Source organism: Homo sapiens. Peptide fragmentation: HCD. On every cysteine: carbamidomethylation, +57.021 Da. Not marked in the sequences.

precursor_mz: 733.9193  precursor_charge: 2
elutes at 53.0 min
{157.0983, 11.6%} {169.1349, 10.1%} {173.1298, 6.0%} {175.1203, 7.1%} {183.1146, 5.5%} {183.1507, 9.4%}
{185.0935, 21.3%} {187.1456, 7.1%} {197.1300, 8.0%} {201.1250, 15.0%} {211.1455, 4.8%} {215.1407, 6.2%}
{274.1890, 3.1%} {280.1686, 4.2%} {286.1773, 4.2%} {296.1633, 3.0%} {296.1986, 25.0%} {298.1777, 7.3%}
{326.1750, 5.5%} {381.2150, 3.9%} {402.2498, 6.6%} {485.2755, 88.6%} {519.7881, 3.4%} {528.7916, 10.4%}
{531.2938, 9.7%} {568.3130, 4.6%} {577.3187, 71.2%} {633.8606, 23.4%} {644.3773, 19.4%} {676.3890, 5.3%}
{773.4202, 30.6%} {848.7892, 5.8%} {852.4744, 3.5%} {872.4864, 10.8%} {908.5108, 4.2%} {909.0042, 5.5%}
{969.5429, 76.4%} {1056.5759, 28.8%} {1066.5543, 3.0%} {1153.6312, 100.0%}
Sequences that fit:
- LSLPSPVELEQVR (confidence 0.99)
Modified residues: none
Precursor mass error: +6.8 ppm
Share of listed intensity explained: 93%
Protein: Ras and Rab interactor 1 (RIN1, Q13671)
Peak assignments: y10 at 1153.6312; y8 2+ at 485.2755; y8 at 969.5429; y10 2+ at 577.3187; y6 at 773.4202; y9 at 1056.5759; b3-H2O at 296.1986; y11 2+ at 633.8606; internal-PS at 185.0935; y5 at 644.3773; b2 at 201.1250; internal-PS-CO at 157.0983; y7 at 872.4864; y9 2+ at 528.7916; internal-PV-CO at 169.1349; y4 at 531.2938; internal-LP-CO at 183.1507; internal-PV at 197.1300; internal-SLP at 298.1777; y1 at 175.1203; y3 at 402.2498; a2 at 173.1298; b2-H2O at 183.1146; internal-PVE at 326.1750; internal-LP at 211.1455; y10-H2O 2+ at 568.3130; internal-SLP-H2O at 280.1686; internal-PSPV at 381.2150; y9-H2O 2+ at 519.7881; y2 at 274.1890